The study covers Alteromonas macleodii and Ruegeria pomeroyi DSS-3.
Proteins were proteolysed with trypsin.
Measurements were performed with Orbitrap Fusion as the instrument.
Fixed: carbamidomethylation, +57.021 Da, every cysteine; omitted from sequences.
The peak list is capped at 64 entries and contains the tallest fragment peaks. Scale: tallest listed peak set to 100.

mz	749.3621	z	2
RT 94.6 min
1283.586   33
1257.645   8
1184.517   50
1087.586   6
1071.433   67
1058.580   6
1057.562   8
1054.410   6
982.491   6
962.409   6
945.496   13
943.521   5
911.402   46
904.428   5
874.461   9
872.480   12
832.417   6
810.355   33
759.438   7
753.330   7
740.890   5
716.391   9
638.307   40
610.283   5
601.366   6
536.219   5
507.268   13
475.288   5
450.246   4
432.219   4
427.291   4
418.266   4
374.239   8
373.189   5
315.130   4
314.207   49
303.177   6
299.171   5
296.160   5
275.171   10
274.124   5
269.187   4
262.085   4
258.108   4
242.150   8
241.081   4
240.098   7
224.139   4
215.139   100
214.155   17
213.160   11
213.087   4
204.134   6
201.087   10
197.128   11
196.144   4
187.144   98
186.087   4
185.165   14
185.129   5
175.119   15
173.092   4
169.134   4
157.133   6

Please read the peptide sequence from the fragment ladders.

The neutral mass calculated from the precursor m/z 749.3621 and charge 2+ is 1496.710 Da.

Stepping through the y ions from the C-terminus, beginning from water plus a proton (19.018):
y1 175.119: +156.101 = R
y 303.177: +128.058 = a gap (could be Q, or A + G, in either order)
y 450.246: +147.069 = F
y 507.268: +57.022 = G
y 638.307: +131.039 = M
y 753.330: +115.023 = D
y 810.355: +57.025 = G
y 911.402: +101.047 = T
y 1071.433: +160.031 = C(+57.02)
y 1184.517: +113.084 = L/I
y 1283.586: +99.069 = V
From the last y ion to the intact peptide (MH+): 214.13 = a gap (could be L/I + T, in either order)

b ions: N-terminus first, starting mass one proton (1.007):
b2 215.139: +214.132 = a gap (could be L/I + T, in either order)
b3 314.207: +99.068 = V
b4 427.291: +113.084 = L/I

Result: [214.132 Da]VLCTGDMGF[128.058 Da]R, incomplete where a mass is shown. L stands for leucine or isoleucine, which have the same mass.

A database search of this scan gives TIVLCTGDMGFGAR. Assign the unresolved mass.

Gap 214.132 -> TI (214.132)
Gap 128.058 -> GA (128.059)
Total: 1496.712 Da calculated, 1496.710 Da from the precursor.

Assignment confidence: 0.99
Fragment matches: 175.119 (y1), 303.177 (y3), 450.246 (y4), 507.268 (y5), 638.307 (y6), 753.330 (y7), 810.355 (y8), 911.402 (y9), 1071.433 (y10), 536.219 (y10++), 1184.517 (y11), 1283.586 (y12), 215.139 (b2), 314.207 (b3), 427.291 (b4), 1054.410 (y10-NH3), 197.128 (b2-H2O), 187.144 (a2), 185.165 (int IV-CO), 213.160 (int IV), 262.085 (int CT), 274.124 (int LC), 373.189 (int VLC)